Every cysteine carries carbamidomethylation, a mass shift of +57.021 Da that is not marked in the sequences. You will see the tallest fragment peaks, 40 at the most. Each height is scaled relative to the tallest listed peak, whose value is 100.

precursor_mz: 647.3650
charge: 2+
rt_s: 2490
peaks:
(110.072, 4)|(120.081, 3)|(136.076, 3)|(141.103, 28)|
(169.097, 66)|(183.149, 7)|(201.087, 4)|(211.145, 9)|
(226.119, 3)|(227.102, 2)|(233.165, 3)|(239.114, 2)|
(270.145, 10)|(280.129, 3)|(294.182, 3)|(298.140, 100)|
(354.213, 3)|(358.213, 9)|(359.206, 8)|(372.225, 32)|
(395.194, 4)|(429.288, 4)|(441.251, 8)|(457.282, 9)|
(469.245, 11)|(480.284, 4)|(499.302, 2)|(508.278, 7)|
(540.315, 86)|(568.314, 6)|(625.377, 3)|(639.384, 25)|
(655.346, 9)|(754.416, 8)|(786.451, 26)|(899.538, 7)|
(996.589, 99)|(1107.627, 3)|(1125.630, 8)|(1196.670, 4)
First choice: PAEPLFVPAPGAK
Reliability: very strong, 99%
Mods: none
Formula: C62H96N14O16
Calculated mass: 1292.7129 Da
Taxon: Homo sapiens
What each peak is: b(3) (298.14), y(10) (996.59), y(6) (540.32), b(2) (169.10), y(4) (372.23), a(2) (141.10), y(8) (786.45), y(7) (639.38), a(3) (270.15), internal PLFV (457.28), b(6) (655.35), internal PLF (358.21), internal PL (211.15), y(11) (1125.63), b(7) (754.42), internal PL-CO (183.15), b(5) (508.28), y(9) (899.54), internal AE (201.09), a(5) (480.28), y(12) (1196.67), b(4) (395.19), internal PLFVPA (625.38), Imm-F (120.08), internal APG (226.12), y(4)-H2O (354.21), y(11)-H2O (1107.63), b(3)-H2O (280.13), internal EP (227.10)

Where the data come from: Organism of origin: Homo sapiens. Fragmentation was done with HCD.